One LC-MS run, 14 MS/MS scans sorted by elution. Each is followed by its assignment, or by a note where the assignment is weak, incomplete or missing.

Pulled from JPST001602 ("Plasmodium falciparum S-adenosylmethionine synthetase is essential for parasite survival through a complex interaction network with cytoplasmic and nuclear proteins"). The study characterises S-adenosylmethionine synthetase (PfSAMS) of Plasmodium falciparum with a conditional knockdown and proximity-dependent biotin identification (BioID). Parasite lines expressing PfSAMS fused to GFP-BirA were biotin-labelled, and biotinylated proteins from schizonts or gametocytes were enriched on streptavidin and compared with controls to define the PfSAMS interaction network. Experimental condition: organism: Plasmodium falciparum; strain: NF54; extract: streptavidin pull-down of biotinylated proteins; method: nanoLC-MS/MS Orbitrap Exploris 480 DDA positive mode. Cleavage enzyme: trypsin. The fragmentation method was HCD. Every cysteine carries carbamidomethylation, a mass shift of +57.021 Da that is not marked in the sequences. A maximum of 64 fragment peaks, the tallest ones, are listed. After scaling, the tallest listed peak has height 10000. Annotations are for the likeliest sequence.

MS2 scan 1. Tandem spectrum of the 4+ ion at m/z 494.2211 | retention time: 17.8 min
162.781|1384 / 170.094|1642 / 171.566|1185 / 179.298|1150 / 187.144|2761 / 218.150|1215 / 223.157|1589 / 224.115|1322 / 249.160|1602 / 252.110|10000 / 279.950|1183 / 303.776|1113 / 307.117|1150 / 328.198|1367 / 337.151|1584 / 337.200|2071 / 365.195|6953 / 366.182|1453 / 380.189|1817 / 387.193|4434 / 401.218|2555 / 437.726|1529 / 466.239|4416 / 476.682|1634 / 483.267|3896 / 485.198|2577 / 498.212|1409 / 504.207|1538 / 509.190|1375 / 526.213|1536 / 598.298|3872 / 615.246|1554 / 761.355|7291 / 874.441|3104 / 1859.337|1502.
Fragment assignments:
- 218.150: y2
- 328.198: y3-H2O
- 437.726: y7^2
- 466.239: y4-NH3
- 476.682: b8-NH3^2
- 483.267: y4
- 485.198: b8^2
- 498.212: a4
- 526.213: b4
- 598.298: y5
- 761.355: y6
- 874.441: y7
Sequences that fit:
* CDIHQSNNMLYDHQAK: probable, 90%
Mods: only the fixed ones
Elemental formula: C81H124N26O28S2
Monoisotopic mass: 1972.8520 Da
Bonds covered: 7 of 15
Order taken from the database: C1-H4, Q5-N8, H13-Q14, A15-K16

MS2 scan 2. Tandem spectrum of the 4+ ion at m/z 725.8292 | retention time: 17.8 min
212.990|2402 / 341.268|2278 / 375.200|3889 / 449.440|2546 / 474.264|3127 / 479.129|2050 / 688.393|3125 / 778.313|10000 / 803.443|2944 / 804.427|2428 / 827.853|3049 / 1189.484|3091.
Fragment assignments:
- 375.200: y3
- 474.264: y4
- 688.393: y6
- 778.313: b14^2
- 827.853: b15^2
Sequences that fit:
* NEDNKDLEHGSSNDVNNNTDTLVNNK: uncertain, 60%
* anything else: uncertain, 40%

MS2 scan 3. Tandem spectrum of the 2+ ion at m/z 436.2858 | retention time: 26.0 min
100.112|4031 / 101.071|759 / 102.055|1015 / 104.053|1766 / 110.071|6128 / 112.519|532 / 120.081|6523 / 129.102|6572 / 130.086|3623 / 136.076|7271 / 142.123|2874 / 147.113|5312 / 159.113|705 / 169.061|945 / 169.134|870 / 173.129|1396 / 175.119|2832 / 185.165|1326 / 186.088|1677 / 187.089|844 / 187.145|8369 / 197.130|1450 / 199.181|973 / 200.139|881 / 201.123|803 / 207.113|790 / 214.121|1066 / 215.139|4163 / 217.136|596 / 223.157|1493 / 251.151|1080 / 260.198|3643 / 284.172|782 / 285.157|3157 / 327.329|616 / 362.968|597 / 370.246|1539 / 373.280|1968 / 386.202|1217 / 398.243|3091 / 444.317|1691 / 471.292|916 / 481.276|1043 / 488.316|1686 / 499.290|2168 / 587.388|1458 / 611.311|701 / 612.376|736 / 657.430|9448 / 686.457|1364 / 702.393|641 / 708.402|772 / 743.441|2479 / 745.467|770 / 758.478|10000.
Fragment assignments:
- 129.102: y1-H2O
- 130.086: y1-NH3
- 147.113: y1
- 187.145: a2
- 197.130: b2-H2O
- 214.121: internal-GGV
- 215.139: b2
- 260.198: y2
- 285.157: internal-GGVA
- 373.280: y3
- 444.317: y4
- 471.292: a6
- 481.276: b6-H2O
- 499.290: b6
- 612.376: b7
- 657.430: y7
- 758.478: y8
Sequences that fit:
* ITGGVALIK: secure, 99%
Mods: none
Elemental formula: C40H74N10O11
Monoisotopic mass: 870.5539 Da
Bonds covered: 6 of 8
Order taken from the database: G3-V5

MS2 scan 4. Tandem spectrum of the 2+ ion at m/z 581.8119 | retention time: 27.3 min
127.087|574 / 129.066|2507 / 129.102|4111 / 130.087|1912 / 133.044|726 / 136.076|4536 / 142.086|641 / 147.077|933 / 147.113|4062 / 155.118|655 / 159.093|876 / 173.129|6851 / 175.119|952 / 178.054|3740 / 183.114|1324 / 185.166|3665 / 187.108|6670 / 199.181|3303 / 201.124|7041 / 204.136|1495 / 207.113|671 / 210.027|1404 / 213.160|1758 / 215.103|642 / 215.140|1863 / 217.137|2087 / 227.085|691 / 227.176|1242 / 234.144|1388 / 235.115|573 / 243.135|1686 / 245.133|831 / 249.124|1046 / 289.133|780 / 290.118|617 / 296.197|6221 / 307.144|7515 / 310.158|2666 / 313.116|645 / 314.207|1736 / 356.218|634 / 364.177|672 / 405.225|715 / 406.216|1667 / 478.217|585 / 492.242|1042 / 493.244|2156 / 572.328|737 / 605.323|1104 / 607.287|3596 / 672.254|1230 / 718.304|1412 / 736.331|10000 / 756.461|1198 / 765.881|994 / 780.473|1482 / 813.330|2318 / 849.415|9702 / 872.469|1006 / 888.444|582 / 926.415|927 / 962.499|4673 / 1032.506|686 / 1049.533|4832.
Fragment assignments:
- 129.102: y1-H2O
- 130.087: y1-NH3
- 133.044: C(cam) immonium
- 147.113: y1
- 173.129: a2
- 183.114: b2-H2O
- 187.108: internal-SV
- 199.181: internal-LL-CO
- 201.124: b2
- 215.140: internal-LE-CO
- 227.176: internal-LL
- 243.135: internal-LE
- 289.133: y2-H2O
- 290.118: y2-NH3
- 296.197: b3-H2O
- 307.144: y2
- 314.207: b3
- 356.218: internal-LLE
- 406.216: y3
- 493.244: y4
- 607.287: y5
- 736.331: y6
- 849.415: y7
- 962.499: y8
- 1032.506: y9-NH3
- 1049.533: y9
Sequences that fit:
* LSLLENSVCK: secure, 99%
Mods: only the fixed ones
Elemental formula: C49H87N13O17S
Monoisotopic mass: 1161.6064 Da
Bonds covered: 9 of 9
Order taken from the database: none

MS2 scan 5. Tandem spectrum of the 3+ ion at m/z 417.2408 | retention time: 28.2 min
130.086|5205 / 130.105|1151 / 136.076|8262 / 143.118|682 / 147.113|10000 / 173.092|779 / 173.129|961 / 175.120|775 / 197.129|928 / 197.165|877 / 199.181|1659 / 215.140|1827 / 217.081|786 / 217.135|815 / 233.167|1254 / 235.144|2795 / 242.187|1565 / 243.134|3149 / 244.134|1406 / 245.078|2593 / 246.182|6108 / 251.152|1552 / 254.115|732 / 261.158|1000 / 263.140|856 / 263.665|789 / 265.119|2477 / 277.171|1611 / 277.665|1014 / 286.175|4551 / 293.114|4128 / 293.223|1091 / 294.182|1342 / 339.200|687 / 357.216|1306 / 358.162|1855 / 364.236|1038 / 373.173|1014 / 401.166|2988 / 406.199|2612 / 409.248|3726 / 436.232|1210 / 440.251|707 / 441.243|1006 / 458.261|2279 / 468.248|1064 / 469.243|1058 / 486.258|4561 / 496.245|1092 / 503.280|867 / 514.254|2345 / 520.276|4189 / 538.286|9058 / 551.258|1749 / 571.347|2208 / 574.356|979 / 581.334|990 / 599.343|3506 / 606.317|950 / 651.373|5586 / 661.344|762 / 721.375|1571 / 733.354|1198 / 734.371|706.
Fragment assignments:
- 130.086: y1-NH3
- 136.076: Y immonium
- 147.113: y1
- 215.140: internal-EI-CO
- 217.081: internal-DE-CO
- 235.144: internal-YV-CO
- 242.187: b2
- 243.134: internal-EI
- 245.078: internal-DE
- 246.182: y2
- 263.140: internal-YV
- 265.119: internal-EY-CO
- 293.114: internal-EY
- 339.200: b3-H2O
- 357.216: b3
- 358.162: internal-DEI
- 373.173: internal-KDE
- 406.199: internal-LEY
- 409.248: y3
- 458.261: a4
- 468.248: b4-H2O
- 486.258: b4
- 520.276: y4-H2O
- 538.286: y4
- 571.347: a5
- 581.334: b5-H2O
- 599.343: b5
- 651.373: y5
Sequences that fit:
* LKDEILEYVK: secure, 99%
Mods: none
Elemental formula: C58H96N12O18
Monoisotopic mass: 1248.6966 Da
Bonds covered: 8 of 9
Order taken from the database: L1-K2

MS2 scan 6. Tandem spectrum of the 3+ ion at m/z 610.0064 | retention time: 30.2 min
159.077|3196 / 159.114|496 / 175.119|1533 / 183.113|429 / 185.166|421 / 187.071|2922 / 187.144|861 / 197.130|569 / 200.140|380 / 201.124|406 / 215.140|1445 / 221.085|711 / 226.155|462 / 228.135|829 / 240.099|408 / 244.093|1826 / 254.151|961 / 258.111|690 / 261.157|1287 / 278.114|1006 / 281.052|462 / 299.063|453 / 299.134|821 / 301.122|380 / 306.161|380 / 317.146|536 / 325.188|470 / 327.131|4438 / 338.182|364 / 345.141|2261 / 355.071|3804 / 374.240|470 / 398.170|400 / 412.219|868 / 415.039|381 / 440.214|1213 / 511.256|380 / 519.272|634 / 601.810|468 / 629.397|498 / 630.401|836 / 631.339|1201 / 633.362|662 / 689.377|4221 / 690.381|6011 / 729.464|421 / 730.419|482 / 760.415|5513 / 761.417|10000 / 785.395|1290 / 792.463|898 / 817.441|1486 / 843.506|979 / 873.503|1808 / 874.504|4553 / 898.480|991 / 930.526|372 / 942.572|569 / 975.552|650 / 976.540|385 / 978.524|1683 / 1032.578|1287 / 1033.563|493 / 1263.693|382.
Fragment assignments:
- 200.140: a2
- 228.135: b2
- 261.157: y2
- 374.240: y3
- 631.339: y5
- 785.395: b7
- 817.441: y7
- 898.480: b8
- 930.526: y8
- 1263.693: y11
Sequences that fit:
* INTVHYGILSVEQINK: probable, 90%
Mods: none
Elemental formula: C82H134N22O25
Monoisotopic mass: 1826.9890 Da
Bonds covered: 8 of 15
Order taken from the database: I1-N2, T3-H5, Y6-G7, S10-V11, E12-Q13, N15-K16

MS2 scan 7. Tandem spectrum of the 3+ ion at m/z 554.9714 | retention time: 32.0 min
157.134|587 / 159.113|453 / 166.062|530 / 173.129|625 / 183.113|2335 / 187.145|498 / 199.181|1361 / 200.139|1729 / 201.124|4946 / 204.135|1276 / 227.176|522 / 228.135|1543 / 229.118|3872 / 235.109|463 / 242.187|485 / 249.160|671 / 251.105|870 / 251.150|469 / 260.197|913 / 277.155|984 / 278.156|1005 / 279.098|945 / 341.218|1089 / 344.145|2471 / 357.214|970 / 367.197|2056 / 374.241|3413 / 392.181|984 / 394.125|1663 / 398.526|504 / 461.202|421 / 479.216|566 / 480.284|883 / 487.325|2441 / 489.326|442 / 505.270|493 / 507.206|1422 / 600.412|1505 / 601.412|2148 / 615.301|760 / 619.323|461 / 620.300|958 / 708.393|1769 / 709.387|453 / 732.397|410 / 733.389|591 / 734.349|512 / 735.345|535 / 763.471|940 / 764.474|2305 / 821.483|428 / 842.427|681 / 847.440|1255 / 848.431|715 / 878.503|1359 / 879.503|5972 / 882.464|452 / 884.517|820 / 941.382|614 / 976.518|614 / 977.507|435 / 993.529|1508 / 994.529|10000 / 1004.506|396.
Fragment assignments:
- 204.135: y2
- 242.187: b2
- 367.197: y3
- 480.284: y4
- 615.301: b5
- 708.393: y6
- 821.483: y7
- 842.427: b7
Sequences that fit:
* IKEEDLNIDIIYGK: probable, 90%
Mods: none
Elemental formula: C75H123N17O25
Monoisotopic mass: 1661.8876 Da
Bonds covered: 7 of 13
Order taken from the database: I1-K2, E3-D5, L6-N7, D9-I10, G13-K14
Probably co-isolated: IDDYLINLK, charge 2, m/z 553.81; its peaks: b2 229.118, y2 260.197, b3 344.145, y3 374.241, y4 487.325, y5 600.412, y6 763.471, y7 878.503, y8 993.529

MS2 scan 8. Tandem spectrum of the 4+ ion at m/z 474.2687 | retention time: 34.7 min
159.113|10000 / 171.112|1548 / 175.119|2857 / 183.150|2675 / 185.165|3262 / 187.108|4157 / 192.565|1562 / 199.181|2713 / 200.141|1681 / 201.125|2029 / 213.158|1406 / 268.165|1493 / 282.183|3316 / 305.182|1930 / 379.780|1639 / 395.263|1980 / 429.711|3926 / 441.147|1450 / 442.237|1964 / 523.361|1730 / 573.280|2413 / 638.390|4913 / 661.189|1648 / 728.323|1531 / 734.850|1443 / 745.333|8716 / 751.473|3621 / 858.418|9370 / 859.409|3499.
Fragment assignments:
- 171.112: internal-LG
- 185.165: internal-IV-CO
- 187.108: y2-NH3
- 201.125: a2
- 213.158: internal-IV
- 282.183: internal-PIA
- 305.182: y3
- 395.263: internal-PIAI
- 429.711: y8^2
- 442.237: y4
- 573.280: y5
- 638.390: b6
- 745.333: y7
- 751.473: b7
- 858.418: y8
Sequences that fit:
* IDKPIAIVSVLGDMHTGK: probable, 90%
Mods: none
Elemental formula: C84H144N22O25S
Monoisotopic mass: 1893.0394 Da
Bonds covered: 7 of 17
Order taken from the database: I1-A6, V8-V10, G12-D13, T16-K18

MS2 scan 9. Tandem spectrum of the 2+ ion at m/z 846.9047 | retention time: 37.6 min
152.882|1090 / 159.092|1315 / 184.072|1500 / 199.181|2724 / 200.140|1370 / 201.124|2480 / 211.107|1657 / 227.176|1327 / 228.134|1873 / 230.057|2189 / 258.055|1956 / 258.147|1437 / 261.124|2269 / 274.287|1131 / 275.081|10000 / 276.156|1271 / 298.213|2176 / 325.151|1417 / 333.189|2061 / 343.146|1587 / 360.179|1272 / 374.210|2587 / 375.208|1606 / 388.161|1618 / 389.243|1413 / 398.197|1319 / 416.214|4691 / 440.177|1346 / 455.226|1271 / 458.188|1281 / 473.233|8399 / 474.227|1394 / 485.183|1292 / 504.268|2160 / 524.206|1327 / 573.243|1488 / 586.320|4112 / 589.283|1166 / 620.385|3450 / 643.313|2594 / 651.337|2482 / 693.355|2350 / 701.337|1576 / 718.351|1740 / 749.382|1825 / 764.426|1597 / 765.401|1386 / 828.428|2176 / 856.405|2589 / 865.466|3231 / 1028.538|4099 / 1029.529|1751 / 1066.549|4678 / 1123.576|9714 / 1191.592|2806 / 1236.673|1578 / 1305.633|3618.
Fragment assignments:
- 258.055: b2-NH3
- 258.147: y2-H2O
- 275.081: b2
- 276.156: y2
- 388.161: b3
- 389.243: y3
- 485.183: b4-NH3
- 504.268: y4
- 651.337: y5
- 701.337: y11-NH3^2
- 764.426: y6
- 865.466: y7
- 1028.538: y8
- 1191.592: y9
- 1305.633: y10
Sequences that fit:
* CNINYYTIFDIEK: secure, 99%
Mods: only the fixed ones
Elemental formula: C77H113N17O24S
Monoisotopic mass: 1691.7865 Da
Bonds covered: 10 of 12
Order taken from the database: C1-N2, E12-K13

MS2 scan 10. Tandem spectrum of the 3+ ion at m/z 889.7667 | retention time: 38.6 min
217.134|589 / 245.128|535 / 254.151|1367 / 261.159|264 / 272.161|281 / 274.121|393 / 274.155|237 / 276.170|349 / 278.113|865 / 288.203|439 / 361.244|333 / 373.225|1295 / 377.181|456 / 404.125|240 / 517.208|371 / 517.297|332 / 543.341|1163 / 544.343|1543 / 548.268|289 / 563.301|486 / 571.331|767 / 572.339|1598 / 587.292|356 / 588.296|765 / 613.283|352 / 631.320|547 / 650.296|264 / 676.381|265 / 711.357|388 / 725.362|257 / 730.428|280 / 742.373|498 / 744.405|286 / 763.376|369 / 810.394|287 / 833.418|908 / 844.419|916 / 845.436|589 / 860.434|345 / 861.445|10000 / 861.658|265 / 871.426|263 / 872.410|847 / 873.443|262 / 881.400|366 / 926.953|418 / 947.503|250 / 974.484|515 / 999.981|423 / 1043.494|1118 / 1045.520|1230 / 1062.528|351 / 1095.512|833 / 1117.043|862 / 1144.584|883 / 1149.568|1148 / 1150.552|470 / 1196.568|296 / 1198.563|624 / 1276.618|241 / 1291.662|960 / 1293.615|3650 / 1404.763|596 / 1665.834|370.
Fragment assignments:
- 254.151: b3-H2O
- 272.161: b3
- 288.203: y2
- 373.225: internal-PFK
- 548.268: y9^2
- 711.357: y12^2
- 810.394: y6
- 833.418: y14^2
- 999.981: y17^2
- 1043.494: y18^2
- 1095.512: y9
- 1117.043: y19^2
- 1196.568: y10
- 1198.563: y20^2
- 1293.615: y11
- 1665.834: y14
Sequences that fit:
* GTIYFSFGEPFKPTPGMTYEELR: secure, 99%
Mods: none
Elemental formula: C125H179N27O36S
Monoisotopic mass: 2666.2727 Da
Bonds covered: 11 of 22
Order taken from the database: G1-I3, F7-E9, P10-F11, P15-M17, T18-E21, L22-R23

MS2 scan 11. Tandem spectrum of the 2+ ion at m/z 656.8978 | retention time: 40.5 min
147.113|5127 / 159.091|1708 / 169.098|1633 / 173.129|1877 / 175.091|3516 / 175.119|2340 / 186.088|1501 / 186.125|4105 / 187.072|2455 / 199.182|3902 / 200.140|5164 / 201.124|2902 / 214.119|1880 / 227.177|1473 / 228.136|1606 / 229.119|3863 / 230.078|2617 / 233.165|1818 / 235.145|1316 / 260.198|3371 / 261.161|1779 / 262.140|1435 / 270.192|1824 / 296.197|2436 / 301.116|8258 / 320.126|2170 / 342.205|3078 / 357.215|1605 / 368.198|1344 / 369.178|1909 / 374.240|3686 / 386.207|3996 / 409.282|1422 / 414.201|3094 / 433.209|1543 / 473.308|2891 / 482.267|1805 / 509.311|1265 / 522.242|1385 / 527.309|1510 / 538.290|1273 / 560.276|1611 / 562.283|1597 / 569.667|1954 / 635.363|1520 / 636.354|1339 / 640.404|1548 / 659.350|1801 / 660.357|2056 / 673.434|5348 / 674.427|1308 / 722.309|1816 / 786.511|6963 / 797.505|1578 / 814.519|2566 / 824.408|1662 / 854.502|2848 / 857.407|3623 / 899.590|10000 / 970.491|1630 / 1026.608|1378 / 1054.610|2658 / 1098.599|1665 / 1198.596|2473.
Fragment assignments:
- 147.113: y1
- 187.072: b2
- 260.198: y2
- 301.116: b3
- 357.215: y3-NH3
- 374.240: y3
- 386.207: a4
- 414.201: b4
- 473.308: y4
- 673.434: y6
- 786.511: y7
- 899.590: y8
Sequences that fit:
* ADNILISIVNIK: secure, 99%
Mods: none
Elemental formula: C59H105N15O18
Monoisotopic mass: 1311.7762 Da
Bonds covered: 9 of 11
Order taken from the database: A1-D2, S7-I8
Probably co-isolated: LDLIDGFLYDK, charge 2, m/z 656.35; its peaks: b2 229.119, y2 262.140, b3 342.205, y4 538.290, y7 857.407, y8 970.491, y10 1198.596

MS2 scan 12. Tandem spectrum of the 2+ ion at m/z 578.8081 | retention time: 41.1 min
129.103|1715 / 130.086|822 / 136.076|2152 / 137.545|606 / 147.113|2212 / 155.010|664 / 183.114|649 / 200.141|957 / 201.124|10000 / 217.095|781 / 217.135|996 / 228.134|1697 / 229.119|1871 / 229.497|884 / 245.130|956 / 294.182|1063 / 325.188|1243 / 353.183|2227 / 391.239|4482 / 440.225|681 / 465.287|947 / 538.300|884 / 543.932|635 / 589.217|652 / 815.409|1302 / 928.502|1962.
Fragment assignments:
- 129.103: y1-H2O
- 130.086: y1-NH3
- 136.076: Y immonium
- 147.113: y1
- 200.141: internal-LN-CO
- 201.124: a2
- 217.135: internal-FP-CO
- 228.134: internal-LN
- 229.119: b2
- 245.130: internal-FP
- 294.182: y2
- 391.239: y3
- 538.300: y4
- 815.409: y6
- 928.502: y7
Sequences that fit:
* DILNYFPFK: secure, 99%
Mods: none
Elemental formula: C58H81N11O14
Monoisotopic mass: 1155.5964 Da
Bonds covered: 6 of 8
Order taken from the database: D1-I2, N4-Y5

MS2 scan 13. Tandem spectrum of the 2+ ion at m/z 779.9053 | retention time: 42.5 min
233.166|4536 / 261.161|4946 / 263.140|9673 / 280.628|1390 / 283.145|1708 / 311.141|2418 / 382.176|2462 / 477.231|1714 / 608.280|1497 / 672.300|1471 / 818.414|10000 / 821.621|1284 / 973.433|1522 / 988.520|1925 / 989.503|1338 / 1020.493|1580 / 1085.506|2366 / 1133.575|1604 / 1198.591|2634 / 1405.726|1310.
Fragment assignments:
- 233.166: a2
- 261.161: b2
- 283.145: internal-YF-CO
- 311.141: internal-YF
- 382.176: internal-YFA
- 477.231: y4
- 608.280: y5
- 818.414: y7
- 988.520: y9
Sequences that fit:
* FLYFAVPLMSQDK: probable, 90%
Mods: none
Elemental formula: C75H111N15O19S
Monoisotopic mass: 1557.7901 Da
Bonds covered: 5 of 12
Order taken from the database: F1-L2, Y3-F4, A5-V6, P7-L8, S10-K13

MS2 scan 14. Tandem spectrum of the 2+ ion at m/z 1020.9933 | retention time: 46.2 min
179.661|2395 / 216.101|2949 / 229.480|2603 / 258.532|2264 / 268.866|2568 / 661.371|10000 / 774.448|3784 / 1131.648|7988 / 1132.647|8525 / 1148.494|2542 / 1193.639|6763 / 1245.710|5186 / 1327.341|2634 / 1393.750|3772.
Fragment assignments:
- 661.371: y5
- 774.448: y6
- 1131.648: y9
- 1132.647: y9+i
- 1245.710: y10
Sequences that fit:
* EEYENMNPFLIPEIFR: probable, 90%
Mods: none
Elemental formula: C94H137N21O28S
Monoisotopic mass: 2039.9663 Da
Bonds covered: 4 of 15
Order taken from the database: E1-M6, P8-L10, P12-R16